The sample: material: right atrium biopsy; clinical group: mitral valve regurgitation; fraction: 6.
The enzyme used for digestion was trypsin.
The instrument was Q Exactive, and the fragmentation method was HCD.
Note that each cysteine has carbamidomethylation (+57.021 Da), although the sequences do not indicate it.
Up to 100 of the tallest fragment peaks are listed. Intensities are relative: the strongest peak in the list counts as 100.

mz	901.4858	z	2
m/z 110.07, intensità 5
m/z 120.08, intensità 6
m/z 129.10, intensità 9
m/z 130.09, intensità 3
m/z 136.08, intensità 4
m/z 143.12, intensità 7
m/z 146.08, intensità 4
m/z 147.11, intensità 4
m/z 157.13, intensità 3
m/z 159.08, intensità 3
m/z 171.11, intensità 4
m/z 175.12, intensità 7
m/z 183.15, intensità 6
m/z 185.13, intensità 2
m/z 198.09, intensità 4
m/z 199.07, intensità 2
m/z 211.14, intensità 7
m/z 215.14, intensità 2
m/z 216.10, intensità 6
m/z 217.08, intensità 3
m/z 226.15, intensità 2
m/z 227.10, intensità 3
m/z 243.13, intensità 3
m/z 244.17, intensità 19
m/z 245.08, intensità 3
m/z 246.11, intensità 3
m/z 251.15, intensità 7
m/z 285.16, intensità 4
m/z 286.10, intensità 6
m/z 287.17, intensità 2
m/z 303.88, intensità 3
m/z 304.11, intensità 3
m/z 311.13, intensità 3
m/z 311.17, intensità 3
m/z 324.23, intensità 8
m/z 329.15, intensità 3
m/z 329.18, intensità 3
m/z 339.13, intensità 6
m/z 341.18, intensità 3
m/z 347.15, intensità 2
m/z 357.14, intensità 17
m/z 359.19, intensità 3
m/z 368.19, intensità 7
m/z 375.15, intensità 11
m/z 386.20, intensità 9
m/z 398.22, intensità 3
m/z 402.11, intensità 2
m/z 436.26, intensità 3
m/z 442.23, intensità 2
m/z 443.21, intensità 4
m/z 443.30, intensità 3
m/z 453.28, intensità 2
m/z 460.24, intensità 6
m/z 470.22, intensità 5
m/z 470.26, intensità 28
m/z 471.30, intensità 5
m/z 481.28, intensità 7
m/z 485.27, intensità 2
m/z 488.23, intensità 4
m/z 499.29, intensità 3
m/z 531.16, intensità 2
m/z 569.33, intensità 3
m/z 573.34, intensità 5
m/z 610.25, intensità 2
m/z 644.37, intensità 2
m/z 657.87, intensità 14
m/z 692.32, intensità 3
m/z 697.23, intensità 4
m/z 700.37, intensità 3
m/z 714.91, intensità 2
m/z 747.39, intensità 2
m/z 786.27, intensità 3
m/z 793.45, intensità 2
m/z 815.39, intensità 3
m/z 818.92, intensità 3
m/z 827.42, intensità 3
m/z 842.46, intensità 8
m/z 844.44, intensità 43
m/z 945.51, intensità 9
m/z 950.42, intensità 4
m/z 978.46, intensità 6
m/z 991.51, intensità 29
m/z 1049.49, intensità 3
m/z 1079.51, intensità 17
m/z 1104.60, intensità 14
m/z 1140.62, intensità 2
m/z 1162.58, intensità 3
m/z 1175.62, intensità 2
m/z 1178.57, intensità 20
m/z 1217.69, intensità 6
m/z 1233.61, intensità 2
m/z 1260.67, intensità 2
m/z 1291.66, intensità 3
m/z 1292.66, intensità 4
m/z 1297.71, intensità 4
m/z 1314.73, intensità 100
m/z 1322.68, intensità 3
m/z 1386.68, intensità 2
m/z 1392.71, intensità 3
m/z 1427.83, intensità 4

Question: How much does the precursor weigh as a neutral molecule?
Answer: Neutral mass = 2 × (m/z − 1.00728) = 1800.957 Da.

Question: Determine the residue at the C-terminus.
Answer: It is arginine (R).

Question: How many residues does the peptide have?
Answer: Residue count: 16.

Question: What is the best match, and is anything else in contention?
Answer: ESSALPLLFPCGNLKR
How sure: firm, 99%

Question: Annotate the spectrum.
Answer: 175.12 y1; 747.39 y6; 844.44 y7; 991.51 y8; 1104.60 y9; 1217.69 y10; 1314.73 y11; 657.87 y11 2+; 1427.83 y12; 793.45 y14 2+; 217.08 b2; 304.11 b3; 375.15 b4; 488.23 b5; 827.42 y7-NH3; 1297.71 y11-NH3; 199.07 b2-H2O; 286.10 b3-H2O; 357.14 b4-H2O; 470.22 b5-H2O; 347.15 a4; 460.24 a5; 157.13 int(AL-CO); 159.08 int(SA); 183.15 int(LP-CO); 185.13 int(AL); 211.14 int(LP); 246.11 int(SSA); 285.16 int(GNL); 324.23 int(LPL); 359.19 int(SSAL); 471.30 int(PLLF); 120.08 imm. F

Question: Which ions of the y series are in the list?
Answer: y1, y6, y7, y8, y9, y10, y11, y12 and y14.

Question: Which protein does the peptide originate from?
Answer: Uroporphyrinogen-III synthase (Mgu, P10746), residues 133 to 148.